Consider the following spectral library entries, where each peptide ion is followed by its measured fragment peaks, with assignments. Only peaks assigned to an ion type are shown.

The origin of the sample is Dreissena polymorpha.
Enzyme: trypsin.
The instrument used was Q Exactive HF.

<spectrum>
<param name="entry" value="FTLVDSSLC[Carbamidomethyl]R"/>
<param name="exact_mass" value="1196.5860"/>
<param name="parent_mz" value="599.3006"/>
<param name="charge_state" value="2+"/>
<mz>86.10 112.09 120.08 129.11 133.04 158.09 173.13 175.12 185.16 187.14 197.13 201.12 213.16 215.14 221.13 231.11 249.12 318.12 328.19 335.15 344.20 362.21 431.21 448.23 535.26 622.30 719.31 720.30 737.32 818.39 836.39 949.48 1050.53</mz>
<i>1.000 0.064 0.906 0.023 0.049 0.021 0.019 0.316 0.247 0.374 0.022 0.054 0.059 0.112 0.419 0.588 0.239 0.108 0.025 0.031 0.347 0.017 0.021 0.052 0.088 0.619 0.023 0.049 0.812 0.018 0.664 0.449 0.099</i>
<label>"immonium L/I" "immonium R-NH3" "immonium F" "immonium R" "immonium C(cam)" "y1-NH3" "int(SL-CO)" "y1" "int(LV-CO)" "int(TL-CO)" "int(TL-H2O)" "int(SL)" "int(LV)" "int(TL)" "a2" "b2-H2O" "b2" "y2-NH3" "int(LVD)" "y2" "b3-H2O" "b3" "y3-NH3" "y3" "y4" "y5" "y6-H2O" "y6-NH3" "y6" "y7-H2O" "y7" "y8" "y9"</label>
</spectrum>
Probability correct: 99%

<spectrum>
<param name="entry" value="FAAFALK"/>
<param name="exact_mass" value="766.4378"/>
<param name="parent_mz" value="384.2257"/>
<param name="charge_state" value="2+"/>
<mz>84.08 86.10 120.08 129.10 130.09 143.08 147.11 191.12 219.11 260.20 290.15 478.30 549.34</mz>
<i>0.059 0.214 1.000 0.146 0.053 0.016 0.110 0.479 0.120 0.121 0.228 0.055 0.114</i>
<label>"immonium K-NH3" "immonium L/I" "immonium F" "y1-H2O" "y1-NH3" "int(AA)" "y1" "a2" "b2" "y2" "b3" "y4" "y5"</label>
</spectrum>
Probability correct: 98%